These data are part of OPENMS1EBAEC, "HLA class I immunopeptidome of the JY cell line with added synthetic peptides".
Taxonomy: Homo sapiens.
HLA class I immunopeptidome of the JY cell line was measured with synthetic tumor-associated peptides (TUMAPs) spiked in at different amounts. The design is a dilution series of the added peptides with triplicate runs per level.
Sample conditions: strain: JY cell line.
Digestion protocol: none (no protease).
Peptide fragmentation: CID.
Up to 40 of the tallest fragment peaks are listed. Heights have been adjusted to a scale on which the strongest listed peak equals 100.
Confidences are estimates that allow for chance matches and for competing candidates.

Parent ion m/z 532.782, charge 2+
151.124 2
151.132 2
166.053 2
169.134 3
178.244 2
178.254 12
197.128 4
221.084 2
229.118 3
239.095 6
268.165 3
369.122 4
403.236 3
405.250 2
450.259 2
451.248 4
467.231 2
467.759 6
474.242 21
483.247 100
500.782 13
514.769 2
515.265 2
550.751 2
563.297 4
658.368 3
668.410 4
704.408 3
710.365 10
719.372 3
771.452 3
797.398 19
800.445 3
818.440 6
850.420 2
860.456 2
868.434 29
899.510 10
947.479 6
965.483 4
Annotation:
166.053: y1 +M[+15.9949]
563.297: y4 +RLQ
710.365: y5 +F
797.398: y6 +S
868.434: y7 +A
965.483: y8 +P
483.247: y8^2
197.128: b2 +VP
268.165: b3 +A
658.368: b6 +SFR
771.452: b7 +L
899.510: b8 +Q
450.259: b8^2
850.420: y7-H2O
947.479: y8-H2O
451.248: y8-CH4SO^2
474.242: y8-H2O^2
169.134: a2
500.782: p-CH4SO^2
Top hit: VPASFRLQM[+15.9949]
ID confidence: 0.99
Mods: oxidation on M9
Calculated mass: 1063.5485 Da
Matched intensity: 77%
Backbone bonds with an ion: 8 of 8
Species: Homo sapiens
Order not fixed by the main ion series: none